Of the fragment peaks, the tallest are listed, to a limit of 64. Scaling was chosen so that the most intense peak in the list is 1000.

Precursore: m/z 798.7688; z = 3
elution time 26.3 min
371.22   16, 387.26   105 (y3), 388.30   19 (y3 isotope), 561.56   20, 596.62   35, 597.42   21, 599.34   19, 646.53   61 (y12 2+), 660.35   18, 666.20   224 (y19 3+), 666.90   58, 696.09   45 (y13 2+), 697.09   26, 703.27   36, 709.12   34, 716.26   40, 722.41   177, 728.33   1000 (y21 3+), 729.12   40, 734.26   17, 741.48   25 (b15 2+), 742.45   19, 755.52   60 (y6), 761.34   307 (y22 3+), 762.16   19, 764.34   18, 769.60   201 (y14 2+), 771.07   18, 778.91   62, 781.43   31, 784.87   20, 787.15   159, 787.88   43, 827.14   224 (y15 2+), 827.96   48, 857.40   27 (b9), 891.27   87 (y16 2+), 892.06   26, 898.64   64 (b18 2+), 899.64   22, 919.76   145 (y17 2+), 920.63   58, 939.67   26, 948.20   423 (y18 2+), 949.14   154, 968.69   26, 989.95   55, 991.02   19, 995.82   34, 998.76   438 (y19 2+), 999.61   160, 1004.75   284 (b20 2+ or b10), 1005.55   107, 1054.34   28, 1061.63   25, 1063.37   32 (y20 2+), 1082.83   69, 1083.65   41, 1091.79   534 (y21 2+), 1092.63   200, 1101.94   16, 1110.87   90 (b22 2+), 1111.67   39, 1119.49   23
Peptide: LVGETGGKDFVVAHASARPDVLR
Estimated probability: 99%
Modified residues: none; Molecular formula: C105H172N32O32; Monoisotopic mass: 2393.2815 Da; Precursor mass error: +1.3 ppm; Intensity explained: 67%; Cleavages seen: 16 of 22; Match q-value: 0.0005; Observed mass: 2393.285 Da; Order not shown by the fragments: V12-A15, S16-A17, P19-D20, V21-L22

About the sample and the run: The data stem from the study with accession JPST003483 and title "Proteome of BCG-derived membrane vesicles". Sample from Mycobacterium tuberculosis variant bovis BCG. The proteomes of membrane vesicles (extracellular vesicles) from Mycobacterium bovis BCG were compared between two culture conditions: static culture in Sauton's medium, used for vaccine production, and planktonic culture in Mueller-Hinton II broth. Two samples came from each condition. Recorded for this sample: strain: BCG; material: membrane vesicles; extract: SDS-PAGE in-gel tryptic digest. The protease used was trypsin. The spectra were recorded on LTQ Orbitrap Velos Pro. MS2 resolution: low (0.5 m/z tolerance).